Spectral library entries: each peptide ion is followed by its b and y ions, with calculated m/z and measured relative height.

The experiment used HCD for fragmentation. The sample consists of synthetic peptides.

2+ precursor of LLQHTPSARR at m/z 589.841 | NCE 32
(175.12, 100) [y1],
(227.18, 19) [b2],
(412.73, 26) [y7^2],
(476.76, 56) [y8^2],
(492.29, 13) [b4],
(502.79, 9) [b9^2],
(533.30, 21) [y9^2],
(586.34, 64) [y5],
(593.34, 37) [b5],
(687.39, 24) [y6],
(824.45, 17) [y7],
(952.51, 10) [y8],
(1004.56, 44) [b9]

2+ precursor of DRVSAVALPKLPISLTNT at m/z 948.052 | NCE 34
(120.07, 2) [y1],
(234.11, 5) [y2],
(272.14, 6) [b2],
(335.16, 5) [y3],
(371.20, 4) [b3],
(458.24, 3) [b4],
(529.27, 4) [b5],
(535.27, 3) [y5],
(575.85, 18) [b11^2],
(624.38, 7) [b12^2],
(628.34, 17) [b6],
(699.38, 31) [b7],
(745.41, 23) [y7],
(812.46, 100) [b8],
(858.49, 3) [y8],
(888.52, 6) [b17^2],
(909.52, 4) [b9],
(1037.61, 19) [b10],
(1083.64, 9) [y10],
(1150.69, 31) [b11],
(1360.83, 3) [b13]

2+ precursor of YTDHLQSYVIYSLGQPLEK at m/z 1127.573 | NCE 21
(486.29, 100) [y4],
(517.20, 31) [b4],
(630.29, 45) [b5],
(671.37, 51) [y6],
(758.35, 34) [b6],
(784.46, 35) [y7],
(845.38, 28) [b7],
(871.49, 42) [y8],
(938.00, 66) [y16^2],
(1008.44, 35) [b8],
(1034.55, 54) [y9],
(1054.52, 51) [b18^2],
(1107.51, 37) [b9],
(1147.64, 57) [y10],
(1220.59, 80) [b10],
(1383.66, 49) [b11],
(1496.80, 42) [y13],
(1583.77, 31) [b13],
(1624.86, 37) [y14]

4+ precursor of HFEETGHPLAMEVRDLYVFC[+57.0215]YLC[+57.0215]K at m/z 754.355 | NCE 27
(147.11, 18) [y1],
(285.13, 37) [b2],
(307.14, 45) [y2],
(414.18, 7) [b3],
(419.68, 100) [b7^2],
(420.23, 9) [y3],
(445.70, 5) [y6^2],
(468.20, 9) [b8^2],
(524.75, 31) [b9^2],
(560.26, 17) [b10^2],
(625.78, 5) [b11^2],
(675.99, 8) [b17^3],
(690.31, 30) [b12^2],
(690.82, 17) [y10^2],
(701.29, 37) [b6],
(709.01, 26) [b18^3],
(726.36, 99) [y17^3],
(743.32, 10) [y5],
(758.03, 9) [b19^3],
(811.38, 20) [b20^3],
(818.40, 24) [y12^2],
(838.35, 65) [b7],
(890.39, 15) [y6],
(910.76, 23) [y22^3],
(931.95, 9) [b16^2],
(948.45, 23) [y14^2],
(959.79, 32) [y23^3],
(983.96, 48) [y15^2],
(989.46, 15) [y7],
(1040.51, 19) [y16^2],
(1089.03, 69) [y17^2],
(1216.56, 9) [b20^2]

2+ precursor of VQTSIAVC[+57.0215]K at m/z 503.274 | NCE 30
(147.11, 11) [y1],
(228.13, 46) [b2],
(307.14, 34) [y2],
(329.18, 6) [b3],
(406.21, 15) [y3],
(453.74, 12) [y8^2],
(477.25, 28) [y4],
(590.33, 12) [y5],
(677.37, 22) [y6],
(778.41, 100) [y7],
(906.47, 6) [y8]

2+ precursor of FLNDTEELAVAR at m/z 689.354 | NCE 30
(175.12, 23) [y1],
(246.16, 25) [y2],
(261.16, 56) [b2],
(345.22, 19) [y3],
(375.20, 14) [b3],
(416.26, 32) [y4],
(502.26, 89) [y9^2],
(529.35, 32) [y5],
(658.39, 35) [y6],
(787.43, 50) [y7],
(888.48, 50) [y8],
(1003.51, 41) [y9],
(1117.55, 100) [y10],
(1230.63, 6) [y11]

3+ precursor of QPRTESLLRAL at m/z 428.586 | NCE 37
(132.10, 20) [y1],
(203.14, 4) [y2],
(242.14, 1) [b4^2],
(359.24, 34) [y3],
(472.32, 100) [y4],
(483.27, 5) [b4],
(529.82, 4) [y9^2],
(578.35, 22) [y10^2],
(585.41, 29) [y5],
(672.44, 31) [y6],
(801.48, 4) [y7],
(902.53, 3) [y8]

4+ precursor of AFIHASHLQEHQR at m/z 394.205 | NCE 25
(175.12, 3) [y1],
(219.11, 10) [b2],
(220.62, 1) [y3^2],
(303.18, 5) [y2],
(316.50, 2) [y7^3],
(345.51, 1) [y8^3],
(349.17, 2) [y5^2],
(369.19, 6) [y9^3],
(382.70, 1) [b7^2],
(405.71, 9) [y6^2],
(414.87, 100) [y10^3],
(440.24, 7) [y3],
(452.57, 61) [y11^3],
(469.26, 1) [b4],
(474.24, 7) [y7^2],
(501.59, 30) [y12^3],
(517.76, 9) [y8^2],
(553.28, 40) [y9^2],
(569.28, 10) [y4],
(621.81, 29) [y10^2],
(697.34, 9) [y5],
(810.42, 3) [y6],
(947.48, 1) [y7],
(1034.51, 1) [y8]

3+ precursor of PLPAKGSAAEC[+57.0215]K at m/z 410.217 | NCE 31
(147.11, 11) [y1],
(211.14, 29) [b2],
(254.12, 1) [y4^2],
(307.14, 43) [y2],
(425.71, 35) [y8^2],
(436.19, 8) [y3],
(461.23, 20) [y9^2],
(507.22, 11) [y4],
(509.75, 100) [y10^2],
(566.29, 10) [y11^2],
(578.26, 10) [y5],
(665.29, 11) [y6],
(722.31, 60) [y7],
(850.41, 26) [y8],
(921.45, 20) [y9]